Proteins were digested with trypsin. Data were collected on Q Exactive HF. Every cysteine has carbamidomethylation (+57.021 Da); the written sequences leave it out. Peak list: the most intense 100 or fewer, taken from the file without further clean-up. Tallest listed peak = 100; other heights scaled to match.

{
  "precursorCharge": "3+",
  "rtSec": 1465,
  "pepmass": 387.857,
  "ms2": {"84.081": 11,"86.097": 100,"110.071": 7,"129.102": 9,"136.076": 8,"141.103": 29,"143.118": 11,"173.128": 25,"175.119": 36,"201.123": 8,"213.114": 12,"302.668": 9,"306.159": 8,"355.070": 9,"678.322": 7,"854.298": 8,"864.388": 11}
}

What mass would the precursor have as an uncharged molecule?
Computed: 1160.549 Da. Method: (m/z − 1.00728) × 3.

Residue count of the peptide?
The peptide has 10 residues.

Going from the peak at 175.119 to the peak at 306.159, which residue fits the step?
The gap comes to 131.040. The residue that fits is methionine (M), residue mass 131.040.

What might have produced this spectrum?
LSPADDEKMR (prob. 99%)

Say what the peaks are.
y1 at 175.119 | y2 at 306.159 | y5 at 678.322 | y7 at 864.388 | b2 at 201.123 | a2 at 173.128 | Imm-K-NH3 at 84.081 | Imm-L/I at 86.097

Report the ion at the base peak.
m/z 86.097 is identified as Imm-L/I, representing the immonium ion of leucine or isoleucine.

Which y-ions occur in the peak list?
y1, y2, y5 and y7.

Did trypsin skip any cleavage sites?
It contains 1, located after K8.